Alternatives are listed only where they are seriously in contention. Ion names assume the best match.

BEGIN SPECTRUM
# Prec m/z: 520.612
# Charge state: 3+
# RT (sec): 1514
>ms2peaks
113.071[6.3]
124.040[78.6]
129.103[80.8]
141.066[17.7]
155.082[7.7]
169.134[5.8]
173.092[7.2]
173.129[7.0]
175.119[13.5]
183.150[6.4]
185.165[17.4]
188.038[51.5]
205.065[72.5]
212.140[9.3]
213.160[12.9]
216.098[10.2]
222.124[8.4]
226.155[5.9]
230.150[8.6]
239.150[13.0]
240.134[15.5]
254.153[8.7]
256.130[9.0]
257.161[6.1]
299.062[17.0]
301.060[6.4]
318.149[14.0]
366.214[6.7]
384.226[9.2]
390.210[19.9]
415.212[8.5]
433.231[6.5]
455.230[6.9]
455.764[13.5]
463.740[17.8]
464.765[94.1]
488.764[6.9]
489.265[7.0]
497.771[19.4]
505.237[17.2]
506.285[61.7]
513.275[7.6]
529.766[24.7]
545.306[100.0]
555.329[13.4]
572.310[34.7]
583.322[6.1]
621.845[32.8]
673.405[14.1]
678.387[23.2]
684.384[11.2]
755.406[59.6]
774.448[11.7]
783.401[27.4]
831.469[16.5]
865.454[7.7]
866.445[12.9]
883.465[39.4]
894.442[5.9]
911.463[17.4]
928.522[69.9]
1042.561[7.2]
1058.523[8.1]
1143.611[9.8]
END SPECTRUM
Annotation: {"y1": 175.119, "y5": 545.306, "y6": 673.405, "y7": 774.448, "y8": 831.469, "y9": 928.522, "y9^2+": 464.765, "y10": 1042.561, "y11": 1143.611, "y11^2+": 572.310, "y12^2+": 621.845, "y13^2+": 678.387, "b2": 205.065, "b3": 318.149, "y2-NH3": 257.161, "y9-H2O^2+": 455.764, "y10-NH3^2+": 513.275, "b2-CH4SO": 141.066, "b3-CH4SO": 254.153, "PGT internal": 256.130, "PGTK internal": 384.226}
Peptide: GM(ox)IVTNPGTKPSSVR
P(correct): 99%
PTMs: oxidation on M2
Calculated monoisotopic mass: 1558.8137 Da
Precursor neutral mass: 1558.814 Da
Residues whose order the peaks leave open: G1-M2, P11-V14

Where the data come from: The sample was taken from Homo sapiens. The proteins had been digested by trypsin. Fragmented by HCD.